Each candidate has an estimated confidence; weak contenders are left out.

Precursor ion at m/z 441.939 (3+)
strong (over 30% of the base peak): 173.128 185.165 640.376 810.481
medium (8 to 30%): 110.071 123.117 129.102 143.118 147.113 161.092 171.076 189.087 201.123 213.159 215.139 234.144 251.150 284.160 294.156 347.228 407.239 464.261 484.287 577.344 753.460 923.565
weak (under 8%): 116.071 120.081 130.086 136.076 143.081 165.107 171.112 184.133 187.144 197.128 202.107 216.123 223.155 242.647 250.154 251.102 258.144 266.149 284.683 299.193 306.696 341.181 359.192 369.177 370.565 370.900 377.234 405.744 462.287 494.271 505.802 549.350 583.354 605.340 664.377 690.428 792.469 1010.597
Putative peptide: VLTSLGLGVHISK 99%
Formula: C60H106N16O17
Calculated monoisotopic mass: 1322.7922 Da
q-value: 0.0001
From protein: Phospho-2-dehydro-3-deoxyheptonate aldolase (Cthe_1795, A3DGD7)
Order not fixed by the main ion series: V1-L2
Interpreted peaks: 110.071 is imm. H; 129.102 is y1-H2O; 130.086 is y1-NH3; 143.118 is int(LG-CO); 147.113 is y1; 161.092 is int(TS-CO); 171.076 is int(TS-H2O); 171.112 is int(LG); 173.128 is int(SL-CO); 185.165 is a2; 187.144 is int(LT-CO); 189.087 is int(TS); 197.128 is int(LT-H2O); 201.123 is int(SL); 213.159 is b2; 215.139 is int(LT); 223.155 is int(HI-CO); 234.144 is y2; 242.647 is y4++; 251.150 is int(HI); 258.144 is int(SLG); 294.156 is int(GVH); 347.228 is y3; 359.192 is int(TSLG); 377.234 is y7++; 405.744 is y8++; 407.239 is int(LGVH); 462.287 is y9++; 484.287 is y4; 505.802 is y10++; 583.354 is y5; 640.376 is y6; 753.460 is y7; 792.469 is y8-H2O; 810.481 is y8; 923.565 is y9; 1010.597 is y10

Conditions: The sample: organism: SEM1b microbial consortium (Ruminiclostridium thermocellum, Coprothermobacter proteolyticus, Methanothermobacter thermautotrophicus and others); material: cells from culture; medium: spruce cellulose medium; time: 13 h. For digestion, trypsin was used. Peptides were fragmented with HCD and the spectra were recorded on Q Exactive.